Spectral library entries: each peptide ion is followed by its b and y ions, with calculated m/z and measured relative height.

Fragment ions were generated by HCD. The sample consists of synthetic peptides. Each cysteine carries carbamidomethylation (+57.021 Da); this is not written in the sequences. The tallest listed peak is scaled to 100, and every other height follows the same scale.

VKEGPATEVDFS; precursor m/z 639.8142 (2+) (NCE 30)
[106.050,10.2] (y1+); [228.171,12.5] (b2+); [253.118,53.4] (y2+)
[342.190,3.4] (b7++); [357.213,5.7] (b3+); [368.145,4.5] (y3+)
[406.711,9.1] (b8++); [414.235,3.4] (b4+); [513.759,30.7] (b10++)
[582.325,9.1] (b6+); [587.293,6.8] (b11++); [683.372,10.2] (b7+)
[812.415,30.7] (b8+); [865.394,2.3] (y8+); [911.483,26.1] (b9+)
[1026.510,100.0] (b10+); [1051.458,3.4] (y10+); [1173.579,5.7] (b11+)
[1179.553,2.3] (y11+)

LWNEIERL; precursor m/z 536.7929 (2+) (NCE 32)
[132.102,11.0] (y1+); [288.203,7.0] (y2+); [300.171,18.0] (b2+)
[414.214,2.0] (b3+); [417.246,10.0] (y3+); [471.246,1.0] (b7++)
[480.251,2.0] (y7++); [530.330,16.0] (y4+); [543.256,1.0] (b4+)
[659.372,18.0] (y5+); [773.415,100.0] (y6+); [959.495,17.0] (y7+)

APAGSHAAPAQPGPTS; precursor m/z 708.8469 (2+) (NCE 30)
[207.098,2.0] (y2+); [297.156,2.0] (b4+); [304.150,26.0] (y3+)
[361.172,7.0] (y4+); [458.225,100.0] (y5+); [480.238,4.0] (b11++)
[521.247,4.0] (b6+); [557.275,2.0] (b13++); [586.283,2.0] (y6+)
[592.284,11.0] (b7+); [663.321,30.0] (b8+); [754.373,3.0] (y8+)
[760.374,1.0] (b9+); [831.411,6.0] (b10+); [959.469,59.0] (b11+)
[1113.544,8.0] (b13+)

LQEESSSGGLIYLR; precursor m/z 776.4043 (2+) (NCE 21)
[175.119,12.0] (y1+); [242.150,69.0] (b2+); [288.203,17.0] (y2+)
[371.193,20.0] (b3+); [451.266,43.0] (y3+); [500.235,20.0] (b4+)
[564.350,16.0] (y4+); [587.267,10.0] (b5+); [655.833,12.0] (y12++)
[674.299,3.0] (b6+); [677.434,5.0] (y5+); [719.862,16.0] (y13++)
[734.456,12.0] (y6+); [761.331,9.0] (b7+); [791.477,32.0] (y7+)
[818.353,4.0] (b8+); [878.509,33.0] (y8+); [965.541,32.0] (y9+)
[988.458,9.0] (b10+); [1052.573,45.0] (y10+); [1101.542,19.0] (b11+)
[1181.616,31.0] (y11+); [1264.606,6.0] (b12+); [1310.659,100.0] (y12+)
[1377.690,4.0] (b13+)

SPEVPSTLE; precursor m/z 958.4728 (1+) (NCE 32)
[148.060,4.0] (y1+); [185.092,22.0] (b2+); [261.145,6.0] (y2+)
[314.135,98.0] (b3+); [362.192,8.0] (y3+); [413.203,27.0] (b4+)
[449.224,4.0] (y4+); [510.256,9.0] (b5+); [546.277,100.0] (y5+)
[645.345,7.0] (y6+)

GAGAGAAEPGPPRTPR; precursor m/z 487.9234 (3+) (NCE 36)
[129.066,22.0] (b2+); [175.119,8.0] (y1+); [186.087,33.0] (b3+)
[257.124,5.0] (b4+); [272.172,3.0] (y2+); [314.146,2.0] (b5+)
[362.217,4.0] (y6++); [373.219,4.0] (y3+); [390.727,3.0] (y7++)
[439.254,100.0] (y8++); [503.775,10.0] (y9++); [539.294,32.0] (y10++)
[574.812,21.0] (y11++); [603.323,76.0] (y12++); [638.841,10.0] (y13++)
[667.352,19.0] (y14++); [877.500,8.0] (y8+)

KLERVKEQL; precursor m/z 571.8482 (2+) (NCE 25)
[132.102,14.0] (y1+); [242.186,6.0] (b2+); [260.160,13.0] (y2+)
[389.203,11.0] (y3+); [442.272,6.0] (b7++); [506.301,100.0] (b8++)
[507.801,15.0] (y8++); [626.398,7.0] (b5+); [754.493,21.0] (b6+)
[772.468,5.0] (y6+); [883.536,21.0] (b7+); [901.510,16.0] (y7+)
[1014.594,16.0] (y8+)

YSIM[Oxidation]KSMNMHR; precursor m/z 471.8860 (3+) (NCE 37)
[175.119,43.0] (y1+); [251.103,11.0] (b2+); [312.178,17.0] (y2+)
[388.171,3.0] (y6++); [443.218,16.0] (y3+); [452.218,12.0] (y7++)
[525.736,20.0] (y8++); [557.261,25.0] (y4+); [582.278,3.0] (y9++)
[625.794,3.0] (y10++); [688.302,30.0] (y5+); [775.334,100.0] (y6+)
[903.429,38.0] (y7+); [1050.464,3.0] (y8+)

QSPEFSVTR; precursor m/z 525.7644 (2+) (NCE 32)
[175.119,24.0] (y1+); [216.098,13.0] (b2+); [276.167,6.0] (y2+)
[375.235,6.0] (y3+); [418.219,33.0] (y7++); [461.735,4.0] (y8++)
[462.267,28.0] (y4+); [609.336,56.0] (y5+); [738.378,28.0] (y6+)
[835.431,100.0] (y7+); [922.463,7.0] (y8+)